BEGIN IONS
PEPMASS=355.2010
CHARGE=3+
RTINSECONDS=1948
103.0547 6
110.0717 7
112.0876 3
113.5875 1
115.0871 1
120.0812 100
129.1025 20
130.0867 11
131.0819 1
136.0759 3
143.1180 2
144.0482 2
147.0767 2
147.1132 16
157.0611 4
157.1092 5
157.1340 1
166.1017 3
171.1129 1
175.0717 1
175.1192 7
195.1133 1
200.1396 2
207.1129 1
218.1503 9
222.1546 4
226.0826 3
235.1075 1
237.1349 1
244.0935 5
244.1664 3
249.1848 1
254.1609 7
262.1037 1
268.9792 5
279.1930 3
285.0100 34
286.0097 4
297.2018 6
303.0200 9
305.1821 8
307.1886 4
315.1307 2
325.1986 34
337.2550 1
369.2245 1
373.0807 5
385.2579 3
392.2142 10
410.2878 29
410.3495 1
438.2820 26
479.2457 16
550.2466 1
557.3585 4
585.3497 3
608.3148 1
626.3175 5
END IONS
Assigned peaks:
147.1132: y1 +K
218.1503: y2 +A
305.1821: y3 +S
392.2142: y4 +S
479.2457: y5 +S
626.3175: y6 +F
254.1609: b2 +RP
325.1986: b3 +A
438.2820: b4 +L
585.3497: b5 +F
129.1025: y1-H2O
130.0867: y1-NH3
200.1396: y2-H2O
237.1349: b2-NH3
307.1886: b3-H2O
297.2018: a3
410.2878: a4
557.3585: a5
147.0767: internal SS-CO
157.0611: internal SS-H2O
175.0717: internal SS
207.1129: internal FS-CO
235.1075: internal FS
244.0935: internal SSS-H2O
262.1037: internal SSS
112.0876: imm R-NH3
120.0812: imm F
Leading candidate: RPALFSSSAK [very strong]
Elemental formula: C47H78N14O14
Theoretical neutral mass: 1062.5822 Da
Bond coverage: 8 of 9
Source protein: General transcription factor 3C polypeptide 5 (GTF3C5, Q9Y5Q8)
Taxon: Homo sapiens

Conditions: This sample is of Homo sapiens origin. The sample: material: colon tissue; method: LC-MS/MS, Q Exactive HF. Proteins were cut into peptides with trypsin. Fragmentation used: HCD.